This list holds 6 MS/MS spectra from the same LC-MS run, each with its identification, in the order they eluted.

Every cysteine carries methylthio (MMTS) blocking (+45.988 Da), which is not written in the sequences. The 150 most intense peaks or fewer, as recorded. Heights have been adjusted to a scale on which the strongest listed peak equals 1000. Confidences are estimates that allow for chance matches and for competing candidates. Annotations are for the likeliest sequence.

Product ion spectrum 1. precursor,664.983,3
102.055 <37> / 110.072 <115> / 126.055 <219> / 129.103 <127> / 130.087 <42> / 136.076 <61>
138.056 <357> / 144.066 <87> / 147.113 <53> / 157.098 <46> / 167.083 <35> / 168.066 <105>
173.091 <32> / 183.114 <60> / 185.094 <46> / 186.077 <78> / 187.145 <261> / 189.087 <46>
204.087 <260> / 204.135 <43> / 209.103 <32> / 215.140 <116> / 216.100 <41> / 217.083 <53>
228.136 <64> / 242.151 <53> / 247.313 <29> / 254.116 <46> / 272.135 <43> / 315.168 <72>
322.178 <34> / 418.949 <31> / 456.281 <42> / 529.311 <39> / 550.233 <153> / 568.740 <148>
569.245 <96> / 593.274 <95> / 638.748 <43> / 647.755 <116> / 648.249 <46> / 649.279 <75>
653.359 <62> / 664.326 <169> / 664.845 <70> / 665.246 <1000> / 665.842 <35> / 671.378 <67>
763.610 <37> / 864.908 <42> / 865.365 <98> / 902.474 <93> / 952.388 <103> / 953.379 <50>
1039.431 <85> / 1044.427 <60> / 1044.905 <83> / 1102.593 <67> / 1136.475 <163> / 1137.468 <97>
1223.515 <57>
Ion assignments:
y1 147.113
y2 204.135
y6 649.279
y8 865.365
y9 952.388
y10 1039.431
y11 1136.475
y11^2 568.740
y12 1223.515
b2 215.140
b4 456.281
b6 671.378
y1-H2O 129.103
y1-NH3 130.087
y3-H2O 315.168
b6-H2O 653.359
a2 187.145
imm. E 102.055
y11^2 isotope 569.245
Candidates:
  TIIQSQVSPSSSEDSNEGK (confident)
Protein: Peroxisomal adenine nucleotide transporter 1 (ANT1, Q06497); Neutral mass: 1991.927 Da; Order not fixed by the main ion series: T1-I2, I3-Q4, S5-Q6, S12-E13, D14-E17

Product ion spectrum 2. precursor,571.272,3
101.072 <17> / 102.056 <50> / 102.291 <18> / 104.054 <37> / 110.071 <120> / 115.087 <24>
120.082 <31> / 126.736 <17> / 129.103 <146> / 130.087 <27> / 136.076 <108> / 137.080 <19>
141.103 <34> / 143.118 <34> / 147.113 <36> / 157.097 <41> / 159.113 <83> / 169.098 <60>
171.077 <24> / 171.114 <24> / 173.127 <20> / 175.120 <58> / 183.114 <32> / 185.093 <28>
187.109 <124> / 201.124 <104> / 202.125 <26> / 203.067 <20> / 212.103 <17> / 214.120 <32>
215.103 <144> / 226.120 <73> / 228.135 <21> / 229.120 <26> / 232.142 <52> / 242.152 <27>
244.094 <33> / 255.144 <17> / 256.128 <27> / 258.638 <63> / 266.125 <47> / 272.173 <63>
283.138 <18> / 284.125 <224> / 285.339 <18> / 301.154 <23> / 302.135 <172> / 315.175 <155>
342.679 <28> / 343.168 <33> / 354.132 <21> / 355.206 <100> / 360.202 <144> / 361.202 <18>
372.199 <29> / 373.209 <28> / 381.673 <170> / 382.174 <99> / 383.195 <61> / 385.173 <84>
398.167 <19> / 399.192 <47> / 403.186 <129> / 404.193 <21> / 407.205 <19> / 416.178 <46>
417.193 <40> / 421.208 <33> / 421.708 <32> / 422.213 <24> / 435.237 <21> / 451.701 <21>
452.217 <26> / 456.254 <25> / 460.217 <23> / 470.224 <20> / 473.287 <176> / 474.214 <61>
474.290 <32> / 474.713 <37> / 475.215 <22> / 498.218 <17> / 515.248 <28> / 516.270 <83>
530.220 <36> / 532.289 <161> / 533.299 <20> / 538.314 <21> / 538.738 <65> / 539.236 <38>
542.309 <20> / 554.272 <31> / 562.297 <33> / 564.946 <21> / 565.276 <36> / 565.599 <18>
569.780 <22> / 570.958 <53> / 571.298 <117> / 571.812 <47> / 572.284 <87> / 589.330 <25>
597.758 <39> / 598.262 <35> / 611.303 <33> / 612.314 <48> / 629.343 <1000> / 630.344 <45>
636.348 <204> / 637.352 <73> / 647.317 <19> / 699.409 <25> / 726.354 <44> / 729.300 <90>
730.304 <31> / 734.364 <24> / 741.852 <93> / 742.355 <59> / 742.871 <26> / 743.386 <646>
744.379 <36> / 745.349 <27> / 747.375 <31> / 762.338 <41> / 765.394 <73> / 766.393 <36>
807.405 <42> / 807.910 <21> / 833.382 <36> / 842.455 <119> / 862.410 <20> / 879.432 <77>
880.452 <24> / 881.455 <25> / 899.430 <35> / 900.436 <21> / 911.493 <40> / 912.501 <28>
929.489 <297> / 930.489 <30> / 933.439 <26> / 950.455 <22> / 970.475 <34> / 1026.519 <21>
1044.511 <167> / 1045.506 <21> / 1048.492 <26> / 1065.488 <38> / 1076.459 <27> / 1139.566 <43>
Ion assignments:
y1 175.120
y2 232.142
y3 360.202
y4 473.287
y5 636.348
y6 765.394
y6^2 383.195
y7 879.432
y9 1065.488
b2 266.125
b3 403.186
b4 516.270
b4^2 258.638
b5 647.317
b6 762.338
b6^2 381.673
b7 833.382
b7^2 417.193
b8^2 474.214
b9 1076.459
b9^2 538.738
y3-NH3 343.168
y4-NH3 456.254
y6-H2O 747.375
y7-NH3 862.410
y8-NH3 933.439
y9-NH3 1048.492
b3-H2O 385.173
b9-NH3^2 530.220
p-H2O^3 565.276
p-NH3^3 565.599
imm. Q 101.072
imm. E 102.056
imm. M 104.054
imm. H 110.071
imm. Y 136.076
imm. Y isotope 137.080
y3 isotope 361.202
b6^2 isotope 382.174
b3 isotope 404.193
y4 isotope 474.290
b8^2 isotope 474.713
b8^2 2nd isotope 475.215
b9^2 isotope 539.236
y5 isotope 637.352
y6 isotope 766.393
Candidates:
  HQHIMDANEYIQGR (confident)
Protein: Protein transport protein SEC1 (SEC1, P30619); Neutral mass: 1710.794 Da; Order not fixed by the main ion series: H1-Q2

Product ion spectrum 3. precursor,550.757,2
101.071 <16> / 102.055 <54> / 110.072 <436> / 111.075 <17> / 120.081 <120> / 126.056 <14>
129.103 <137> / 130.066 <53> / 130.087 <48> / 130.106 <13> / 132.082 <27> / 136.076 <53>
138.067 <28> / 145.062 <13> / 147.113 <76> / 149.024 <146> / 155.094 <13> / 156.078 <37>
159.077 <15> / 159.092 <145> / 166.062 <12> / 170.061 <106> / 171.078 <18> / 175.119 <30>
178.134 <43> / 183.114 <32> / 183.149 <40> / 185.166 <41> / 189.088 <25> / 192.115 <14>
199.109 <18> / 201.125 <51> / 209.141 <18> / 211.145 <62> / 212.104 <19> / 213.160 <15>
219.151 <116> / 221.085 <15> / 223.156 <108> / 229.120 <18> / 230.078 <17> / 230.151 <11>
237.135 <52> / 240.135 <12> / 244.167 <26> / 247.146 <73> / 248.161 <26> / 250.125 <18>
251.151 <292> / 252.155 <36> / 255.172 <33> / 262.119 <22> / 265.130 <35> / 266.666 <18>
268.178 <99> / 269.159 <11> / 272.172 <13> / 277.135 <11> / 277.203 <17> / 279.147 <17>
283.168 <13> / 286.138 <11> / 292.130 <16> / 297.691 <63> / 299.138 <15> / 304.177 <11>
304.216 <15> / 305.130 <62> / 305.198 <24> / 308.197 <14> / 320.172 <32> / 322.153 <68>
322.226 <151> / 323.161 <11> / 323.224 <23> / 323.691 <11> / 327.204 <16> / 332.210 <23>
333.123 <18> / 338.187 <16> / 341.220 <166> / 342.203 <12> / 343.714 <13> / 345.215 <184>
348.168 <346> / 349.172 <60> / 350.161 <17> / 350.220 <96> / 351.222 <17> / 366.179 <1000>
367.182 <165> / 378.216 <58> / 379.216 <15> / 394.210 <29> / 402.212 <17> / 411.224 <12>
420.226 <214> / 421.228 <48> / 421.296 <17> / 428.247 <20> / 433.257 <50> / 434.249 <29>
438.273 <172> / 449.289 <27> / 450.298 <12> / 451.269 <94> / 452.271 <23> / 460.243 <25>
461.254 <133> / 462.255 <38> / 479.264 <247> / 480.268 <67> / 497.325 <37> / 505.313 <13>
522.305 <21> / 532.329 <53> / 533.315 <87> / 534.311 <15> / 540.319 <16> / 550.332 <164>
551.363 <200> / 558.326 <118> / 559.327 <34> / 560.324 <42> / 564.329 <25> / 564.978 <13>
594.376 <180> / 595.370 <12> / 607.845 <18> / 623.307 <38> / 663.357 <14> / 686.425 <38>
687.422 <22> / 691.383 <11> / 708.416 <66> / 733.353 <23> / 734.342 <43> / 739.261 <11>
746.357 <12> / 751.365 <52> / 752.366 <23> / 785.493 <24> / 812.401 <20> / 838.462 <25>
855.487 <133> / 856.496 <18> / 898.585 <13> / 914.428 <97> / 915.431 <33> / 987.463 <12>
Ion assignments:
y1 147.113
y2 248.161
y3 345.215
y4 460.243
y5 623.307
y6 751.365
y7 914.428
y1-H2O 129.103
y1-NH3 130.087
y2-H2O 230.151
y3-H2O 327.204
y6-H2O 733.353
y6-NH3 734.342
a2 322.153
imm. Q 101.071
imm. Y 136.076
imm. W 159.092
y1-H2O isotope 130.106
y6 isotope 752.366
y7 isotope 915.431
Candidates:
  WYQYDPTK (probable)
Protein: Acyl-CoA desaturase 1 (OLE1, P21147); Neutral mass: 1099.499 Da; Order not fixed by the main ion series: none

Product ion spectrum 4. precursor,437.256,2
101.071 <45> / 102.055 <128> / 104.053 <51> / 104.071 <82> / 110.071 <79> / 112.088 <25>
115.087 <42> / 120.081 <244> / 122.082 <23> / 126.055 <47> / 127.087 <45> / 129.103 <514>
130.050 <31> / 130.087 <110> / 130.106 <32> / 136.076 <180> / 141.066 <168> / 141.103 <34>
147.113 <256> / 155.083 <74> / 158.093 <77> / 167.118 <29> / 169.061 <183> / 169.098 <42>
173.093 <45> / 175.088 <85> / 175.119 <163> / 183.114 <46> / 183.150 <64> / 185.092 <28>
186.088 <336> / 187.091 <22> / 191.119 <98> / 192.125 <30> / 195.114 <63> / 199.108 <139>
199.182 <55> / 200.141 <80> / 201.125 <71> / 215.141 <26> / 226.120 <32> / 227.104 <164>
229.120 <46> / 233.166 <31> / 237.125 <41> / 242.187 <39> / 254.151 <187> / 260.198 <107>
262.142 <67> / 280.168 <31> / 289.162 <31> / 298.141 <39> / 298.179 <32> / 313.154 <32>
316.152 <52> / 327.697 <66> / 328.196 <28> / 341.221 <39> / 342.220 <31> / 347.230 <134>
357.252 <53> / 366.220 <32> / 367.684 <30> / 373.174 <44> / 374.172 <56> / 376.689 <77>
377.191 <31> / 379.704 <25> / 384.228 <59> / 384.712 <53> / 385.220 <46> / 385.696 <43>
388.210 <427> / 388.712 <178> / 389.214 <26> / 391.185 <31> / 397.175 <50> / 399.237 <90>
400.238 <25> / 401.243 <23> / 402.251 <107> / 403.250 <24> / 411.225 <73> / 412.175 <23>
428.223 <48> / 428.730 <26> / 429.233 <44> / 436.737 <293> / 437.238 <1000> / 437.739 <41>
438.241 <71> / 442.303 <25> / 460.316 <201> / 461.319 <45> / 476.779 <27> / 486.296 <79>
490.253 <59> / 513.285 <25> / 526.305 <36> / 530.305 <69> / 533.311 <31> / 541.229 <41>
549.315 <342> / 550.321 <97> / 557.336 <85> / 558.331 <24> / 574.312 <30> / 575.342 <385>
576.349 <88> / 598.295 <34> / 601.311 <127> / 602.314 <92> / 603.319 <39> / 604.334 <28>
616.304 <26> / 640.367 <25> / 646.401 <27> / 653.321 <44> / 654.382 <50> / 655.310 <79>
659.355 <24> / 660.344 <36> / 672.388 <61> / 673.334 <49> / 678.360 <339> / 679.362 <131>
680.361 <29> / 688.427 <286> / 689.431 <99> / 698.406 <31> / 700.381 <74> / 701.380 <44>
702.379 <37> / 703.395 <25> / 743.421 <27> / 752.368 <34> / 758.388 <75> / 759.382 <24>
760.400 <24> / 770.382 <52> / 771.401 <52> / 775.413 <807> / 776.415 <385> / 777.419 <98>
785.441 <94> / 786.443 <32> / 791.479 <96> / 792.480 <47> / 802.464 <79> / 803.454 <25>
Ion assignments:
y1 147.113
y2 260.198
y3 347.230
y4 460.316
y5 575.342
y6 688.427
y7 802.464
b2 186.088
y1-H2O 129.103
y1-NH3 130.087
y2-H2O 242.187
y4-H2O 442.303
y5-H2O 557.336
y7-NH3 785.441
b2-NH3 169.061
b4-NH3 397.175
a2 158.093
int. DLS-H2O 298.141
int. DLS 316.152
int. IDLS 429.233
y1-H2O isotope 130.106
b2 isotope 187.091
y4 isotope 461.319
y5 isotope 576.349
y6 isotope 689.431
y7-NH3 isotope 786.443
Candidates:
  ANIDLSLK (confident)
Protein: MIOREX complex component 12 (MRX12, P47084); Neutral mass: 872.497 Da; Order not fixed by the main ion series: none

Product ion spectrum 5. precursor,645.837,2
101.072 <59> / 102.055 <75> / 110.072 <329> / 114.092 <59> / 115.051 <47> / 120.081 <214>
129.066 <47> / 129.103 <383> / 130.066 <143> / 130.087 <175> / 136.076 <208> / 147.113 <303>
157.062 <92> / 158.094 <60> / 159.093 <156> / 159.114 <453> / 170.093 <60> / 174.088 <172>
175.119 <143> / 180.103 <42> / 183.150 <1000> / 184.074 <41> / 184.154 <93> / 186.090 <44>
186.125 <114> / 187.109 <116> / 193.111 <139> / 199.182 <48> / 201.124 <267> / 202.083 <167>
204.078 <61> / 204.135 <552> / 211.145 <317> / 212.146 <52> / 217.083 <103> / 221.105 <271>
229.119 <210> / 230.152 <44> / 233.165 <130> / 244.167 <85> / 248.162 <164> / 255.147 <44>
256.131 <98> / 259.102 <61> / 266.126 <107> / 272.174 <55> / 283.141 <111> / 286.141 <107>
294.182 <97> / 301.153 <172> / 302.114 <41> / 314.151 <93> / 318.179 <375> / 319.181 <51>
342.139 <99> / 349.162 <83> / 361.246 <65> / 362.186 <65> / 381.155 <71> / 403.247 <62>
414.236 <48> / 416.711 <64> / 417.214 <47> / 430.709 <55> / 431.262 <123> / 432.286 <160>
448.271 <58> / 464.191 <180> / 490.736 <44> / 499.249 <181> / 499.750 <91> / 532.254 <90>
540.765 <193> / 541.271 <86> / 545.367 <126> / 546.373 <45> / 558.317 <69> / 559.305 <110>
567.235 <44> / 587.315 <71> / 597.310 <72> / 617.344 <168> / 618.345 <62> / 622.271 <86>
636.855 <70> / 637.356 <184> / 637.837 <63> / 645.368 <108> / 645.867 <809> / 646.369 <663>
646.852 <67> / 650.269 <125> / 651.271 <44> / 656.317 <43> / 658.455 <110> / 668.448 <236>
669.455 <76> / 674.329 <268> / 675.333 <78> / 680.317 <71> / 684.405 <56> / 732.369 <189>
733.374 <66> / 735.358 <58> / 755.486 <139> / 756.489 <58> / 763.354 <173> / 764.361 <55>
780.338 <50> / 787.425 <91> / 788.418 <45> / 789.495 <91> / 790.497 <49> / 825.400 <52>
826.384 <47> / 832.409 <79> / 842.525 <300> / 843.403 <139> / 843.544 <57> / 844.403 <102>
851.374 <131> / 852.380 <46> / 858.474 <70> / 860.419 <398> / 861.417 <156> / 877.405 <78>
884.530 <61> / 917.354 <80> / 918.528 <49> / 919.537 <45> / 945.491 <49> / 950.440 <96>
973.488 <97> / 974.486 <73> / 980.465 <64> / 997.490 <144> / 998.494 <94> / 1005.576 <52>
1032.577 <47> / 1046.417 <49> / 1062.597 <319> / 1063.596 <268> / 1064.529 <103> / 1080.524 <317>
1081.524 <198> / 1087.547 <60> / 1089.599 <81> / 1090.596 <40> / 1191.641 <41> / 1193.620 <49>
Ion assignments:
y1 147.113
y2 248.162
y3 361.246
y4 432.286
y5 545.367
y6 658.455
y7 789.495
y8 918.528
y9 1032.577
y10 1089.599
b2 202.083
b3 259.102
y1-H2O 129.103
y1-NH3 130.087
y2-H2O 230.152
b2-H2O 184.074
a2 174.088
imm. E 102.055
y5 isotope 546.373
y7 isotope 790.497
y8 isotope 919.537
y10 isotope 1090.596
Candidates:
  NSGNEMIIAITK (probable)
Protein: Translation initiation factor IF-2, mitochondrial (IFM1, P25038); Neutral mass: 1289.659 Da; Order not fixed by the main ion series: N1-S2

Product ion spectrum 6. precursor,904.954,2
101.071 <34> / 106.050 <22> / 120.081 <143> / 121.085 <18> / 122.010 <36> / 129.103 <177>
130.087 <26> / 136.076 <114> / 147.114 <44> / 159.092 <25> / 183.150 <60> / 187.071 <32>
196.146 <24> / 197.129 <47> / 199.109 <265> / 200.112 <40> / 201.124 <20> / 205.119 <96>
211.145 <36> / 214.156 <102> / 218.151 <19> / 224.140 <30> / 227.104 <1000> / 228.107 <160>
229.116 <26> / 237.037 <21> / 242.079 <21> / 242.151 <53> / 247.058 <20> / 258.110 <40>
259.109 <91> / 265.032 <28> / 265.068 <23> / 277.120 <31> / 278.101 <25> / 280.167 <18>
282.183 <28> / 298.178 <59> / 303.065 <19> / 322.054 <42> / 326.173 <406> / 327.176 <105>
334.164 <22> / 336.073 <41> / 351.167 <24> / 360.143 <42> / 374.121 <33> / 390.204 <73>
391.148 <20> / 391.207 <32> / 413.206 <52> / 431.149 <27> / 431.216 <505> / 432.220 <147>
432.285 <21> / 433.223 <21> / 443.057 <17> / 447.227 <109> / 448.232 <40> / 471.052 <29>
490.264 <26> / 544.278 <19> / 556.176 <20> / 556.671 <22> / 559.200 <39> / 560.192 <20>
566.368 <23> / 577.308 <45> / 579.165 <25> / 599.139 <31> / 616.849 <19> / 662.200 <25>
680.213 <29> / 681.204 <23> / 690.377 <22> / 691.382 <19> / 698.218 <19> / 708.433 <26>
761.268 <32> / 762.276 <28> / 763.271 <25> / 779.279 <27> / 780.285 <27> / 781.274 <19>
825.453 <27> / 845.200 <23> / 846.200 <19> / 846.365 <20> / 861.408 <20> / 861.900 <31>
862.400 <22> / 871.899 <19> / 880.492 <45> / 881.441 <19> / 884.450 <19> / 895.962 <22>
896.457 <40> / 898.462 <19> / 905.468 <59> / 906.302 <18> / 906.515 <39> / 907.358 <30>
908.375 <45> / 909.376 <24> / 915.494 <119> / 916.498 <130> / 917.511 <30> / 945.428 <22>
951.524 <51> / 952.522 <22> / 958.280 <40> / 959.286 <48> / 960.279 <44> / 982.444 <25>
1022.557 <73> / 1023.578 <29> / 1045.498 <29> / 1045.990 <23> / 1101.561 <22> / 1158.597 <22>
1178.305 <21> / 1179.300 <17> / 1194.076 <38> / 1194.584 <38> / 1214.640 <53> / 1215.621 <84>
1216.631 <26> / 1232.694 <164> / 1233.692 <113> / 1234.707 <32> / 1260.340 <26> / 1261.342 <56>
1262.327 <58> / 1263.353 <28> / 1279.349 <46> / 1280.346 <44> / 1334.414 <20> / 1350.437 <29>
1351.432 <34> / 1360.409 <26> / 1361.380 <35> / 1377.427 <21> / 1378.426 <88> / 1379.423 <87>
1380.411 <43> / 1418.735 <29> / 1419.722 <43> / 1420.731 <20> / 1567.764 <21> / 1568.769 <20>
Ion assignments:
y1 147.114
y2 218.151
y4 432.285
y6 708.433
y8 880.492
y9 951.524
y10 1022.557
y12 1232.694
y12^2 616.849
y15 1567.764
b2 242.151
b3 391.148
y1-H2O 129.103
y1-NH3 130.087
y2-NH3 201.124
b2-H2O 224.140
b3-NH3 374.121
b4-NH3 431.149
b5-H2O 559.200
b5-NH3 560.192
a1 101.071
a2 214.156
p-H2O^2 895.962
imm. Y 136.076
p-H2O^2 isotope 896.457
y9 isotope 952.522
y12 isotope 1233.692
y15 isotope 1568.769
Candidates:
  QLCGEPLAAGDYLTLAK (probable)
Protein: Protein AFG1 (AFG1, P32317); Neutral mass: 1807.893 Da; Order not fixed by the main ion series: Q1-L2, G4-E5, P6-L7, G10-D11, Y12-L13, T14-L15

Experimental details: Sample organism: Saccharomyces cerevisiae. Proteins were digested with trypsin.